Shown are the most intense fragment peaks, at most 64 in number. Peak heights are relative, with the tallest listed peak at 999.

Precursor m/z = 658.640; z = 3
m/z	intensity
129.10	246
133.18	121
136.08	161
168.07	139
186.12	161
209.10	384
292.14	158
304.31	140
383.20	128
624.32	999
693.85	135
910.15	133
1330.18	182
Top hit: AHT[+79.9663]PTPGIYM[+15.9949]GKPSQHR
ID confidence: 75%
Alternatives: AHTPT[+79.9663]PGIYM[+15.9949]GKPSQHR (confidence 10%)
These differ only in where the modification sits.
Precursor neutral mass: 1972.898 Da
Fragment annotation, taking the likeliest candidate: 624.32 y5, 209.10 b2, 136.08 imm Y, 186.12 GK internal, 292.14 b3-98, 693.85 y12(2+)

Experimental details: Source organism: Exaiptasia diaphana. The sample: material: whole anemones; extract: TiO2 phosphopeptide enrichment after high pH fractionation. The peptides come from proteins digested with trypsin. Fragment peaks have been charge-reduced to 1+ wherever their charge could be determined.